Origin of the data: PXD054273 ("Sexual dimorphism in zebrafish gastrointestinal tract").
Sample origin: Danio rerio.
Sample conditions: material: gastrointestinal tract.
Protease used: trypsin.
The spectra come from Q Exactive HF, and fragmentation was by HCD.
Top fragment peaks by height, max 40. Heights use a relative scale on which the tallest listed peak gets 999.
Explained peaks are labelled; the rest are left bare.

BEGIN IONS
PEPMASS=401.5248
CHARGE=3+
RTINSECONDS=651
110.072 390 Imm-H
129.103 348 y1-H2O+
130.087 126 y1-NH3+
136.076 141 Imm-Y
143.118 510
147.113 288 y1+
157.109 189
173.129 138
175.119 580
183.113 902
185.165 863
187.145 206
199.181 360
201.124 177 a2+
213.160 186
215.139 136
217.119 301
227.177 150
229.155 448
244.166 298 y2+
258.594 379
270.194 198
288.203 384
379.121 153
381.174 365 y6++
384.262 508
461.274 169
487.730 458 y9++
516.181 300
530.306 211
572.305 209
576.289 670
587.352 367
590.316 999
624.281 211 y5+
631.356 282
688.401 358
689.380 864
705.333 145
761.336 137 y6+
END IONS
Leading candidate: EVGGVHGC(+57.02)YPK
Reliability: near certain, 99%
Close rivals: -
Formula: C52H79N15O16S | Calculated mass: 1201.5550 Da | Protein: Zonadhesin, like isoform X1 (zanl, A0AC58FX22) | Observed mass: 1201.553 Da | Order not fixed by the main ion series: E1-V2, G3-V5, G7-Y9